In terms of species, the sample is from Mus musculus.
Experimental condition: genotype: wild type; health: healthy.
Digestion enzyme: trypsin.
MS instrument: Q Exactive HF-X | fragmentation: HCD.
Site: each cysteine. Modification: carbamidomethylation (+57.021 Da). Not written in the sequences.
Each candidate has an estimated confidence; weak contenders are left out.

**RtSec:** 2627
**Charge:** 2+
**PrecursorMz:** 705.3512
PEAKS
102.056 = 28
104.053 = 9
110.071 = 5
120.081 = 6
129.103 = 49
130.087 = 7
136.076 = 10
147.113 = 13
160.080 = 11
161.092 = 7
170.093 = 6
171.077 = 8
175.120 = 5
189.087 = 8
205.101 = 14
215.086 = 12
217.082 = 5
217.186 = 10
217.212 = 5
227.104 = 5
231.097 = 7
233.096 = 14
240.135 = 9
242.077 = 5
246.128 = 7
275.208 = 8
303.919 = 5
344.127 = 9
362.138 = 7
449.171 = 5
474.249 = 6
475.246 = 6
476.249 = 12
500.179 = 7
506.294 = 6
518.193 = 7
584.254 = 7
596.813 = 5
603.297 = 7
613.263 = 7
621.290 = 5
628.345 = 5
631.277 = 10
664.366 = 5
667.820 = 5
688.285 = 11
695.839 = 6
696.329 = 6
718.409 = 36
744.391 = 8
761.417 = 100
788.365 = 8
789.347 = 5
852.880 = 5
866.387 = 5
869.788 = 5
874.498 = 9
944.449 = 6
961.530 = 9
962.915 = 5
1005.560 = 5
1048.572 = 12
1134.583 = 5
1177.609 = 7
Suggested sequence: MTESSLPSASK(carb)TK (strong)
Mods: carbamylation on K11
Theoretical neutral mass: 1408.6868 Da
Error: +0.7 ppm
Matched intensity: 55%
Bonds covered: 8 of 12
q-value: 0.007
Protein match: Myosin-11 (Myh11, O08638)
Protein's organism: Mus musculus
Interpreted peaks: 147.113 y1 +K, 506.294 y4 +SK(carb)T, 664.366 y6 +SA, 761.417 y7 +P, 874.498 y8 +L, 961.530 y9 +S, 1048.572 y10 +S, 1177.609 y11 +E, 233.096 b2 +MT, 362.138 b3 +E, 449.171 b4 +S, 129.103 y1-H2O, 130.087 y1-NH3, 744.391 y7-NH3, 215.086 b2-H2O, 344.127 b3-H2O, 518.193 b5-H2O, 631.277 b6-H2O, 205.101 a2, 189.087 int ES-CO, 217.082 int ES, 231.097 int TE, 102.056 immonium E, 104.053 immonium M